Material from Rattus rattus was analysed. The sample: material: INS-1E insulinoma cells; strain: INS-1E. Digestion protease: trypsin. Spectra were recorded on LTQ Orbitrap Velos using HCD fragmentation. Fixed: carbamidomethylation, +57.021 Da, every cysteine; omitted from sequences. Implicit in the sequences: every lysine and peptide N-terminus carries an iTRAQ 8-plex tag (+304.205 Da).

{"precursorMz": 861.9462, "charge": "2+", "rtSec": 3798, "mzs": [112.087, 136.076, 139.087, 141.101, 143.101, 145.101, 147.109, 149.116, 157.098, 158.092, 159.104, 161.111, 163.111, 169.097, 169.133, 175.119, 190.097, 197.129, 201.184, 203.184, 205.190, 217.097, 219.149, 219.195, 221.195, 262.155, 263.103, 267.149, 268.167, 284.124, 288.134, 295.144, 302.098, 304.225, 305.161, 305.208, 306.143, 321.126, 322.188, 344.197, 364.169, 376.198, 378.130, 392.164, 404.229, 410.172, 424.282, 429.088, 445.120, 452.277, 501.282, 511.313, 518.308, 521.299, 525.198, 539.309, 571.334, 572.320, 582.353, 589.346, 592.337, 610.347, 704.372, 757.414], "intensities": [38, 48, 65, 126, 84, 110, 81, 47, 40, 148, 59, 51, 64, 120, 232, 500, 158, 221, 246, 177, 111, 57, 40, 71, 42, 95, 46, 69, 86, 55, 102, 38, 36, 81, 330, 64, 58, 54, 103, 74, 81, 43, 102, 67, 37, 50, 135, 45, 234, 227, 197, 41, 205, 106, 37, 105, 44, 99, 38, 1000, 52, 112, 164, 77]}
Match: FSAFFDDAPVFR (near certain)
Mods: only the fixed ones
Explained intensity: 70%
Cleavages seen: 9 of 11
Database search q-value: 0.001
Source protein: Pre-mRNA-splicing factor ATP-dependent RNA helicase DHX16 (Dhx16, A0A9K3Y7B8)
Position in protein: 563-574
Observed mass: 1721.878 Da
Order not fixed by the main ion series: F5-D6, P9-V10
Peak identities:
589.346	y5
175.119	y1
305.161	y2-NH3
169.133	PV-CO internal
452.277	b1
197.129	PV internal
518.308	y4
501.282	y4-NH3
704.372	y6
158.092	y1-NH3
424.282	a1
141.101	AP-CO internal
169.097	AP internal
610.347	b3
521.299	b2-H2O
539.309	b2
322.188	y2
288.134	SAF-H2O internal
378.130	FDD internal
572.320	y5-NH3
268.167	APV internal
757.414	b4
344.197	PVF internal
267.149	FF-CO internal
305.208	whole tag
306.143	SAF internal
284.124	DAP internal
592.337	b3-H2O
410.172	FFD internal
263.103	FD internal
511.313	a2
112.087	imm. R-NH3
295.144	FF internal
582.353	a3
525.198	FFDD internal
404.229	y3-NH3
302.098	DDA internal